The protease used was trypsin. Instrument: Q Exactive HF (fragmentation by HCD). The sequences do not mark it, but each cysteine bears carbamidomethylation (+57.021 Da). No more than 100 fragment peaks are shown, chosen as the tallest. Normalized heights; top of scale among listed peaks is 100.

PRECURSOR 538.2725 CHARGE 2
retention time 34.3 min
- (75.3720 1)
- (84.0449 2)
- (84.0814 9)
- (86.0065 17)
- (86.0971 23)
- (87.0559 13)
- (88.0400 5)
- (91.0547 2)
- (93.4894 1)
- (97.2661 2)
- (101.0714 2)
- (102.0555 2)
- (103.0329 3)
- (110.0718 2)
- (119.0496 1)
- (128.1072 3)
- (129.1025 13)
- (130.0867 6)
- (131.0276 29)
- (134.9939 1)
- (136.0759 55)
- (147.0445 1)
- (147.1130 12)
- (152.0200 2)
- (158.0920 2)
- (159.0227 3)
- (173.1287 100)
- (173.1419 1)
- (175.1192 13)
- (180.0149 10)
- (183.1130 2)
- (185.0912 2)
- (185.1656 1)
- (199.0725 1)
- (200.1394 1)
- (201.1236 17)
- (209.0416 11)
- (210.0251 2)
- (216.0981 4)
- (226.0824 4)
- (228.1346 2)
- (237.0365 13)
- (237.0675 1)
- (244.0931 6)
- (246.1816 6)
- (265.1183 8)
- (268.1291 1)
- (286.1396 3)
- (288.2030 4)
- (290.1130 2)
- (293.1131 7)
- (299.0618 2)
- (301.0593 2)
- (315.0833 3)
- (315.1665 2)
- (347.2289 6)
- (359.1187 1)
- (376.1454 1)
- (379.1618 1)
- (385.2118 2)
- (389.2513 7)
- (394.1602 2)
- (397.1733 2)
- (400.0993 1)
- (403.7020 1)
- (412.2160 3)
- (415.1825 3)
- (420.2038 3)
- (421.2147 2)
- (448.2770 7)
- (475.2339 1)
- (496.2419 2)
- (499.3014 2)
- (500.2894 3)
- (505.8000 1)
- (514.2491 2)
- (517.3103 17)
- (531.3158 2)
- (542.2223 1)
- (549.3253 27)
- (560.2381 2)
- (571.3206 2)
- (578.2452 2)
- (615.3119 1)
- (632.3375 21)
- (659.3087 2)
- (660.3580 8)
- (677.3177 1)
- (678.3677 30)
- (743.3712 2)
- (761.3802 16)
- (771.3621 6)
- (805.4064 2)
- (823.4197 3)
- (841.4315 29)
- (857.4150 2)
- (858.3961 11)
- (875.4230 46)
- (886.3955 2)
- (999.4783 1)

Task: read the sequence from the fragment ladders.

Precursor neutral mass is 1074.530 Da (m/z 538.2725, charge state 2+).

y-ion series, C-terminus onward, starting at 19.018 (water plus a proton):
y1 175.1192: +156.1014 = R
y2 288.2030: +113.0838 = L/I
y3 389.2513: +101.0483 = T
y4 517.3103: +128.0590 = Q
y5 632.3375: +115.0272 = D
y6 761.3802: +129.0427 = E
y7 875.4230: +114.0428 = N
From the last y ion to the whole peptide (MH+): 200.11 = perhaps L/I + S, or T + V (order unknown)

b series, read from the N-terminus, starting from a proton (1.007):
b2 201.1236: +200.1163 = perhaps L/I + S, or T + V (order unknown)
b3 315.1665: +114.0429 = N

Result: [200.1163]NEDQTLR, incomplete where a mass is shown. Leu and Ile weigh the same, so both are written L.

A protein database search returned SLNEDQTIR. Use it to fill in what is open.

Gap 200.1163 -> SL (200.116)
Total: 1074.531 Da calculated, 1074.530 Da from the precursor.

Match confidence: 99%
Annotated peaks: 175.1192 y1 | 288.2030 y2 | 389.2513 y3 | 517.3103 y4 | 632.3375 y5 | 761.3802 y6 | 875.4230 y7 | 201.1236 b2 | 315.1665 b3 | 158.0920 y1-NH3 | 499.3014 y4-H2O | 615.3119 y5-NH3 | 743.3712 y6-H2O | 857.4150 y7-H2O | 858.3961 y7-NH3 | 183.1130 b2-H2O | 173.1287 a2 | 359.1187 internal-NED | 84.0449 E-H2O immonium | 86.0971 L/I immonium | 87.0559 N immonium | 88.0400 D immonium | 101.0714 Q immonium | 102.0555 E immonium